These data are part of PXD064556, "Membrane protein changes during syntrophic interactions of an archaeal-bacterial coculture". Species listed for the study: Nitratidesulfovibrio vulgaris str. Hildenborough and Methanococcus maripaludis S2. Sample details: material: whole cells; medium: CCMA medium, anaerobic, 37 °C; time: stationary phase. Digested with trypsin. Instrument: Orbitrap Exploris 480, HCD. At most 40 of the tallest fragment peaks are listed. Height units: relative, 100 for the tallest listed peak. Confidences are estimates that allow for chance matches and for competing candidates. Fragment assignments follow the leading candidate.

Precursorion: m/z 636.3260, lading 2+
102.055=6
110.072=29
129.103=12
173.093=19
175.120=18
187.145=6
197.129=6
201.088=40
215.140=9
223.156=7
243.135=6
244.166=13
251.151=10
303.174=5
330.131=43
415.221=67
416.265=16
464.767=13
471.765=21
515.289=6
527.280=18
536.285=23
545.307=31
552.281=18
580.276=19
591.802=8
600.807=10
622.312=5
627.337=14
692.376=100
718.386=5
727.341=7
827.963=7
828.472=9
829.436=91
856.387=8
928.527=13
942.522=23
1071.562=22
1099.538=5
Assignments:
immonium E: 102.055
immonium H: 110.072
a2: 173.093
y1: 175.120
b2: 201.088
int. EL-CO: 215.140
int. LH-CO: 223.156
int. EL: 243.135
int. LH: 251.151
b3: 330.131
y6(2+): 415.221
y3: 416.265
y7(2+): 471.765
y8-H2O(2+): 527.280
y8(2+): 536.285
y4: 545.307
a5: 552.281
b5: 580.276
y9-H2O(2+): 591.802
y9(2+): 600.807
y5: 692.376
b6: 727.341
y6: 829.436
b7: 856.387
y7: 942.522
y8: 1071.562
What it could be: {"AEELHFELQR": "99%"}
PTMs: none
Matched intensity: 85%
Bond coverage: 8 of 9
Protein's organism: Nitratidesulfovibrio vulgaris